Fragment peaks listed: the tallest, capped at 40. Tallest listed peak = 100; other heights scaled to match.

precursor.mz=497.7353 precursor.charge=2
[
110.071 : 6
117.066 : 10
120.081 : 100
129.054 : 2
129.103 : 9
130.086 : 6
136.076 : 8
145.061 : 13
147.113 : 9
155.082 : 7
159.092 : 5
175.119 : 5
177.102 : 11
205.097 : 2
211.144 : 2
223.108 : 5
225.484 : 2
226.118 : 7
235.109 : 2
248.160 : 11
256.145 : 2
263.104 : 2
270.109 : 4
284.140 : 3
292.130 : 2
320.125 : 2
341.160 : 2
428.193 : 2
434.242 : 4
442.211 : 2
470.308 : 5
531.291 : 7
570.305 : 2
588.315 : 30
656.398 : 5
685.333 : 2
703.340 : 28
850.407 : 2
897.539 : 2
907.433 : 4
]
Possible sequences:
- SGFDGPWTK (prob. 0.99)
Mods: none
Calculated mass: 993.4556 Da
Neutral mass: 993.456 Da
Stretches of unproven order: none
Labelled peaks: 120.08 (immonium F), 588.32 (y5+), 703.34 (y6+), 145.06 (b2+), 177.10 (int. GF-CO), 248.16 (y2+), 117.07 (a2+), 129.10 (y1-H2O+), 147.11 (y1+), 531.29 (y4+), 155.08 (int. GP), 130.09 (y1-NH3+), 159.09 (immonium W), 434.24 (y3+), 270.11 (int. DGP), 907.43 (y8+), 284.14 (int. PW), 205.10 (int. GF), 256.15 (int. PW-CO), 850.41 (y7+), 685.33 (y6-H2O+), 263.10 (int. FD), 341.16 (int. GPW), 292.13 (b3+), 570.31 (y5-H2O+), 235.11 (int. FD-CO), 442.21 (int. GPWT), 320.13 (int. GFD)

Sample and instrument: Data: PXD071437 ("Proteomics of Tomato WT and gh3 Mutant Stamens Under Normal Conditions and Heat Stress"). Species sampled: Solanum lycopersicum. Recorded for this sample: strain: Micro-Tom; material: stamens from 10 mm floral buds. Proteins were cut into peptides with trypsin. Data were collected on Q Exactive.